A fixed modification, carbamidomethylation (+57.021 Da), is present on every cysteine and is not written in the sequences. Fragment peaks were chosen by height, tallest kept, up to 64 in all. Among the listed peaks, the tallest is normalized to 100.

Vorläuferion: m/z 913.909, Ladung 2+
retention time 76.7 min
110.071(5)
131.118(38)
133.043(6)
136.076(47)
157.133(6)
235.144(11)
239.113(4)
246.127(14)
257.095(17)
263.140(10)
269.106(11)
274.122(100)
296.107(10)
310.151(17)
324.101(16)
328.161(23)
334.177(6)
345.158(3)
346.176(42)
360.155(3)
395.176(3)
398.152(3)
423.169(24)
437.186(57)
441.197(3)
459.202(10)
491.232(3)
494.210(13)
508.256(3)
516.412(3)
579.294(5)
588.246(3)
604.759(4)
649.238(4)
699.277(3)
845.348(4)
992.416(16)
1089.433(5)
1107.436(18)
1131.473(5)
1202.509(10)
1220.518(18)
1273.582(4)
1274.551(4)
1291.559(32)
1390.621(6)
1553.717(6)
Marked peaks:
- y(3) +HTA, 328.161
- y(4) +M, 459.202
- y(5) +E, 588.246
- y(7) +EQ, 845.348
- y(7)++, 423.169
- y(8) +F, 992.416
- y(9) +D, 1107.436
- y(10) +L, 1220.518
- y(11) +A, 1291.559
- y(12) +V, 1390.621
- y(13) +Y, 1553.717
- b(2) +LC, 274.122
- b(3) +Y, 437.186
- y(3)-H2O, 310.151
- y(4)-H2O, 441.197
- y(6)-NH3, 699.277
- y(9)-H2O, 1089.433
- y(10)-H2O, 1202.509
- y(11)-NH3, 1274.551
- a(2), 246.127
- int. YV-CO, 235.144
- int. HT, 239.113
- int. YV, 263.140
- int. MH, 269.106
- int. CY-CO, 296.107
- int. CY, 324.101
- int. YVA, 334.177
- int. EMH, 398.152
- int. CYVA, 494.210
- imm. H, 110.071
- imm. C(cam), 133.043
- imm. Y, 136.076
Matches:
1) LCYVALDFEQEMHTA [99%]
Matched intensity: 78%
Cleavages seen: 10 of 14

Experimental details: Virions purified by sucrose gradient, lysed in 0.5% SDS at 65°C, TCA precipitated, reduced with DTT, alkylated with iodoacetamide, trypsin digested; nanoLC-MS/MS on EASY-nLC 1200 with Q Exactive Plus, Mascot search. Sample conditions: organism: Medusavirus; material: purified virus particles; extract: whole virion proteins, tryptic digest; genome: AP018495. Digestion enzyme: trypsin. The experiment used Q Exactive Plus as its mass spectrometer.